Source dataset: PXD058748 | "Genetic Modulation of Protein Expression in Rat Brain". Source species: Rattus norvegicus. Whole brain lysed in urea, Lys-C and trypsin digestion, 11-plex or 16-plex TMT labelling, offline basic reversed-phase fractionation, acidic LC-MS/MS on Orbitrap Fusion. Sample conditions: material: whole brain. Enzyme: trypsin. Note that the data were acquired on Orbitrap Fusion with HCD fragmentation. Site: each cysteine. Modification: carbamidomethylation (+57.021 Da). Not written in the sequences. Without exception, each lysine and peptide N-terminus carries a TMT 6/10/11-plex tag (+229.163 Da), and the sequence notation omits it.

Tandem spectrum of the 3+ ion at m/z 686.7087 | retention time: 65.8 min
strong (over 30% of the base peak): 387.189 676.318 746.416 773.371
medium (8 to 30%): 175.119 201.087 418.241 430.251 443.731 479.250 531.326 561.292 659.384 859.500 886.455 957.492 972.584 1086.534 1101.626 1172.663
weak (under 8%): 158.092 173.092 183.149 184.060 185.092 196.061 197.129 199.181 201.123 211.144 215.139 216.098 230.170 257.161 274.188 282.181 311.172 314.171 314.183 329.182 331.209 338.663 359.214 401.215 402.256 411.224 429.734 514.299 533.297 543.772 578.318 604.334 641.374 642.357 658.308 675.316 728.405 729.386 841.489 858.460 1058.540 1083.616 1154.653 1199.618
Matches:
1. EAMDPIAELLSQLSGVR, high
Chemical formula: C86[13C]4H153N22[15N]O29S | Calculated mass: 2057.1030 Da | Error: +0.6 ppm | Matched intensity: 84%
Fragment assignments:
y1-NH3 158.092
internal AE-CO 173.092
y1 175.119
internal PI-CO 183.149
internal AE 201.087
internal LS 201.123
internal PI 211.144
internal SQ 216.098
cleaved tag 230.170
y2-NH3 257.161
y2 274.188
internal PIA 282.181
internal LSQ-H2O 311.172
internal IAE 314.171
y3-NH3 314.183
internal LSQ 329.182
y3 331.209
b1 359.214
y4-NH3 401.215
a2 402.256
internal PIAE 411.224
y4 418.241
b2 430.251
y5-NH3 514.299
y5 531.326
a3 533.297
b3 561.292
y11-NH3^2 578.318
y6-H2O 641.374
y6-NH3 642.357
b4-H2O 658.308
y6 659.384
b4 676.318
y7-H2O 728.405
y7-NH3 729.386
y7 746.416
b5 773.371
y8-H2O 841.489
a6 858.460
y8 859.500
b6 886.455
b7 957.492
y9 972.584
a8 1058.540
y10-H2O 1083.616
b8 1086.534
y10 1101.626
y11-H2O 1154.653
y11 1172.663
b9 1199.618